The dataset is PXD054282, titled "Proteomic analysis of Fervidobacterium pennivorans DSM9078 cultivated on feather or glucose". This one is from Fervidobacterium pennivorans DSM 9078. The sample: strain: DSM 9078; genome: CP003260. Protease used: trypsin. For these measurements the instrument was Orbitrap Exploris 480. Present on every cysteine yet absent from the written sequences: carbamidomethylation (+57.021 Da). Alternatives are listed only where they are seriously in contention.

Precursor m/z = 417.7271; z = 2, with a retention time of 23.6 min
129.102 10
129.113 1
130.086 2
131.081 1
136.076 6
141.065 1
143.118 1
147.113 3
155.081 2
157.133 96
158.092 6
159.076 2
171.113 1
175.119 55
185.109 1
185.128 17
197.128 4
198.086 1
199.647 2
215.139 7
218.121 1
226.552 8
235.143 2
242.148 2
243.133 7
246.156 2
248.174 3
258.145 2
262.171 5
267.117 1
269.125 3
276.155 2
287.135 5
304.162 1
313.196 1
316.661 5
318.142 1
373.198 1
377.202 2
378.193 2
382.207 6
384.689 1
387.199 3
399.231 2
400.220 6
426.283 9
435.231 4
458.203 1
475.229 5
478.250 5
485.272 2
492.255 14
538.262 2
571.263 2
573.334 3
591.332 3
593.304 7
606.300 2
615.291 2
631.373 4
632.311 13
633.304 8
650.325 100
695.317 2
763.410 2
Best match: AIGTGPYR
Estimated probability: 99%
Other candidates: none in contention
Chemical formula: C37H59N11O11
Bond coverage: 6 of 7
Residues the ladder does not order: P6-Y7
Annotation: Imm-R = 129.113, internal GT-CO = 131.081, Imm-Y = 136.076, internal GT-H2O = 141.065, internal IG-CO = 143.118, internal GP = 155.081, a2 = 157.133, y1-NH3 = 158.092, internal GT = 159.076, internal IG = 171.113, y1 = 175.119, b2 = 185.128, b3 = 242.148, y6-H2O++ = 316.661, internal GPY = 318.142, y7-H2O++ = 373.198, y7++ = 382.207, b5 = 400.220, y3 = 435.231, y4-NH3 = 475.229, y4 = 492.255, y5 = 593.304, y6-H2O = 632.311, y6-NH3 = 633.304, y6 = 650.325, y7 = 763.410